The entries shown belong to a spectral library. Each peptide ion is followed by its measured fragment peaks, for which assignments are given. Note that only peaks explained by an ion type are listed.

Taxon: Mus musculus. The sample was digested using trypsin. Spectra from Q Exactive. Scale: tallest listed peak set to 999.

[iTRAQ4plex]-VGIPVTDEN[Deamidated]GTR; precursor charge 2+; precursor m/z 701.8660
145.109 373 cleaved tag
158.092 79 y1-NH3
175.119 236 y1
216.182 69 a1
244.177 106 b1
259.140 33 y2-NH3
280.165 44 internal PVT-H2O
298.176 93 internal PVT
301.199 348 b2
316.162 58 y3-NH3
333.188 999 y3
386.288 565 a3
413.203 41 internal PVTD
414.283 283 b3
430.203 84 y4-H2O
431.187 57 y4-NH3
448.215 211 y4
542.246 32 internal PVTDE
559.249 34 y5-H2O
577.258 297 y5
793.333 66 y7
892.400 31 y8
971.445 51 y9-H2O
989.453 492 y9
1159.561 96 y11
Est. probability: 99%

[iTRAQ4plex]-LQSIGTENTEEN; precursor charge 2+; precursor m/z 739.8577
102.055 239 immonium E
133.061 517 y1
145.108 550 cleaved tag
230.198 146 a1
244.092 611 y2-H2O
258.192 424 b1
386.253 400 b2
445.289 126 a3
455.274 999 b3-H2O
473.284 759 b3
558.374 167 a4
568.358 579 b4-H2O
586.370 389 b4
643.387 373 b5
726.428 230 b6-H2O
744.439 189 b6
855.472 116 b7-H2O
873.480 238 b7
987.525 150 b8
Est. probability: 99%

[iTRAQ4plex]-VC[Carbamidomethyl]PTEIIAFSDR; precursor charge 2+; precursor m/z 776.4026
120.081 305 immonium F
133.043 102 immonium C(cam)
145.108 866 cleaved tag
158.092 179 y1-NH3
175.119 999 y1
216.183 221 a1
244.178 233 b1
310.139 89 internal PTE-H2O
328.151 192 internal PTE
360.154 201 y3-NH3
376.214 176 a2
377.178 117 y3
404.207 170 b2
441.233 167 internal PTEI
488.181 124 internal C[Carbamidomethyl]PTE
524.245 91 y4
595.282 182 y5
708.371 180 y6
731.350 198 b5
821.453 262 y7
844.435 153 b6
950.492 202 y8
1051.544 146 y9
1148.594 825 y10
1291.611 100 y11-NH3
1308.624 538 y11
Est. probability: 99%

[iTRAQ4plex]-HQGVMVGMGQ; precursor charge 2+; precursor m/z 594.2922
101.071 95 immonium Q
104.053 209 immonium M
110.071 123 immonium H
130.050 359 y1-NH3
145.108 406 cleaved tag
147.076 393 y1
187.071 427 y2-NH3
204.098 624 y2
282.167 141 b1
349.182 99 b5^2+
410.226 180 b2
467.249 332 b3
538.322 344 a4
548.300 125 b4-H2O
566.317 999 b4
669.361 120 a5
697.357 611 b5
796.425 142 b6
853.446 294 b7
Est. probability: 99%